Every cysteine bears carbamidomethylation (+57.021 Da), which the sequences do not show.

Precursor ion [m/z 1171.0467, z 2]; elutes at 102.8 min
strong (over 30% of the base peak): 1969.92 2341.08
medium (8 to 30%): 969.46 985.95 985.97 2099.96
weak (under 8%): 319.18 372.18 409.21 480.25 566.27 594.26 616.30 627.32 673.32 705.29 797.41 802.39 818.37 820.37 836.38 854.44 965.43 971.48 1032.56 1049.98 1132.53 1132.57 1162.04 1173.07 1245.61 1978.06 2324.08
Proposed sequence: ELEPFGYEMLYDGGLFAFDK
Confidence: firm
Formula: C111H153N21O33S; Monoisotopic mass: 2340.0660 Da; Intensity explained: 78%; Bonds covered: 14 of 19; Source protein: Uncharacterized protein (A0A6M4B9V7); Location: 39-58; Precursor neutral mass: 2340.079 Da; Stretches of unproven order: E1-L2, P4-F5, G14-L15, F18-K20
What each peak is: 409.21 (y(3) +FDK); 480.25 (y(4) +A); 627.32 (y(5) +F); 797.41 (y(7) +GL); 854.44 (y(8) +G); 969.46 (y(9) +D); 1132.53 (y(10) +Y); 1245.61 (y(11) +L); 1969.92 (y(17)); 1049.98 (y(18)(2+) +E); 372.18 (b(3) +ELE); 616.30 (b(5) +PF); 673.32 (b(6) +G); 836.38 (b(7) +Y); 965.43 (b(8) +E); 818.37 (b(7)-H2O); 1162.04 (precursor-H2O(2+)); 2341.08 (precursor); 594.26 (internal PFGYE)

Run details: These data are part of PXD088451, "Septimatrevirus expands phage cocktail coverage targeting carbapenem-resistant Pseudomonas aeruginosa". Septimatrevirus and Pbunavirus phages were isolated and characterized for host range against carbapenem-resistant Pseudomonas aeruginosa, cytotoxicity and cocktail stability. Proteomics was used to characterize a purified phage preparation (virion proteins); a single run is deposited. Digest: trypsin. Acquired on timsTOF HT.